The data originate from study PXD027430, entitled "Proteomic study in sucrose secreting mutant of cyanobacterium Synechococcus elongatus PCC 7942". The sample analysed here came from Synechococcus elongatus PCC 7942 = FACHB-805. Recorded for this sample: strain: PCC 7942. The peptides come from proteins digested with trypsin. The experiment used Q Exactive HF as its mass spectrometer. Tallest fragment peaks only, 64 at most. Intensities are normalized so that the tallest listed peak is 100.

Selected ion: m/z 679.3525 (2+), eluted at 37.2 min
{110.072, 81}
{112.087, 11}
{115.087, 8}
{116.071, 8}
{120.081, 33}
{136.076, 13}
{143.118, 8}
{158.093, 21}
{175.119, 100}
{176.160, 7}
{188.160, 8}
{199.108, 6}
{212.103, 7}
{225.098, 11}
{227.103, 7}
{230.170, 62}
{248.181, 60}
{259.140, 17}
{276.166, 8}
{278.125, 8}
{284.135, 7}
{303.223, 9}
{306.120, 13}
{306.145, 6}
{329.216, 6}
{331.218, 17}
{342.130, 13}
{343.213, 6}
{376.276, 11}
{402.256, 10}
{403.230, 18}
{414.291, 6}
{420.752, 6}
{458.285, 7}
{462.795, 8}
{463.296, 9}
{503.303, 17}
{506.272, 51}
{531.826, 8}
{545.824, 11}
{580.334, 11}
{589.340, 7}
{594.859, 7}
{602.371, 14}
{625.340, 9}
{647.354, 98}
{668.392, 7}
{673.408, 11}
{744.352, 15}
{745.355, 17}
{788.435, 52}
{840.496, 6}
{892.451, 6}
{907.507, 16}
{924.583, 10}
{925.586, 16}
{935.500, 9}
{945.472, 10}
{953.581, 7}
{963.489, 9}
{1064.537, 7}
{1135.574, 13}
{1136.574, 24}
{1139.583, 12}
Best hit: [TMT6plex]-TATVADFM[Oxidation]TR
Confidence: near certain
Mods: a TMT 6/10/11-plex tag on the N-terminus and oxidation on M8 | Theoretical neutral mass: 1356.6910 Da | Precursor error: -0.4 ppm | Matched intensity: 52% | Backbone bonds with an ion: 9 of 9 | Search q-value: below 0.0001 | Protein: CBS (SEM0025, Q8GJL5) | Residues: 2-11
Fragment annotation: 112.087 (Imm-R-NH3); 120.081 (Imm-F); 158.093 (y1-NH3); 175.119 (y1); 230.170 (tag ion); 259.140 (y2-NH3); 276.166 (y2); 303.223 (a1); 331.218 (b1); 402.256 (b2); 503.303 (b3); 506.272 (y4-CH4SO); 602.371 (b4); 647.354 (precursor-CH4SO++); 673.408 (b5); 788.435 (b6); 892.451 (y8-CH4SO); 907.507 (a7); 935.500 (b7); 963.489 (y9-CH4SO); 1064.537 (b8-H2O)